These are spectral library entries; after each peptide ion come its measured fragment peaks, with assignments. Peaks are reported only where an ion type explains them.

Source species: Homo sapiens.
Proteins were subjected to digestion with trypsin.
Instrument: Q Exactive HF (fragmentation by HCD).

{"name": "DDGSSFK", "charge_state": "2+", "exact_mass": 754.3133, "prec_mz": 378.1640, "peaks": [[120.081, 76, "Imm-F"], [129.103, 100, "y1-H2O+"], [130.087, 52, "y1-NH3+"], [147.113, 97, "y1+"], [203.067, 38, "a2+"], [231.062, 20, "b2+"], [294.183, 48, "y2+"], [381.216, 18, "y3+"], [468.247, 11, "y4+"], [525.268, 52, "y5+"], [640.302, 14, "y6+"]]}
Probability: 99%

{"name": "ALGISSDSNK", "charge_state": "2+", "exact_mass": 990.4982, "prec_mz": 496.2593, "peaks": [[129.103, 87, "y1-H2O+"], [130.087, 31, "y1-NH3+"], [147.114, 54, "y1+"], [157.134, 100, "a2+"], [185.129, 36, "b2+"], [242.151, 27, "b3+"], [261.157, 12, "y2+"], [348.189, 15, "y3+"], [487.744, 10, "p-NH3++"], [637.283, 65, "y6+"], [807.388, 74, "y8+"]]}
Probability: 99%